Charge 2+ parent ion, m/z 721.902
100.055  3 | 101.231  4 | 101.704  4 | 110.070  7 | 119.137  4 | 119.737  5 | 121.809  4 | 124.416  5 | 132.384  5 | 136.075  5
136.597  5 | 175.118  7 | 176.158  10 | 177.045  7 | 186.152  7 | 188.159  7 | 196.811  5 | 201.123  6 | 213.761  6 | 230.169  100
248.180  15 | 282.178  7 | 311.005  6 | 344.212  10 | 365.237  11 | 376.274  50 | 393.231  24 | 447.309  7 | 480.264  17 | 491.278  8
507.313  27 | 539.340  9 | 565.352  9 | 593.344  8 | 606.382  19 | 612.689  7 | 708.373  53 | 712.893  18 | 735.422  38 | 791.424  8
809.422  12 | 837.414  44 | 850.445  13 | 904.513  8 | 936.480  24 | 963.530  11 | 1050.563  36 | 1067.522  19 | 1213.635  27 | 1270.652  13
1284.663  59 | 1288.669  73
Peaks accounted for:
mz,ion
230.169,intact tag
708.373,b4
376.274,y1
837.414,b5
735.422,y4
1050.563,y7
507.313,y2
393.231,b1
936.480,b6
1067.522,b7
606.382,y3
712.893,p-H2O(2+)
480.264,b2
850.445,y5
809.422,a5
365.237,a1
963.530,y6
565.352,a3
593.344,b3
201.123,internal SL
136.075,Y immonium
ID: [TMT6plex]-YSLDEVMK[TMT6plex] [very strong]
Share of listed intensity explained: 61% | Bonds covered: 7 of 7 | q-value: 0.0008 | Protein match: Sterol carrier protein 2 (SCP2, A0ABI7ZBT2) | Taxon: Felis catus | Observed mass: 1441.789 Da | Order not shown by the fragments: none

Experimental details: Species sampled: Felis catus. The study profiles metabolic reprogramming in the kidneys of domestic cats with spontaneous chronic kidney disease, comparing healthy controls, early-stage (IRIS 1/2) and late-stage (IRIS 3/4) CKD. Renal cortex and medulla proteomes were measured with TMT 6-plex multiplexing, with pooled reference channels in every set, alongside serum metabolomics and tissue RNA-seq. Conditions of this sample: material: kidney cortex. The proteins were cleaved with trypsin. Tandem mass spectra were obtained on Orbitrap Fusion Lumos.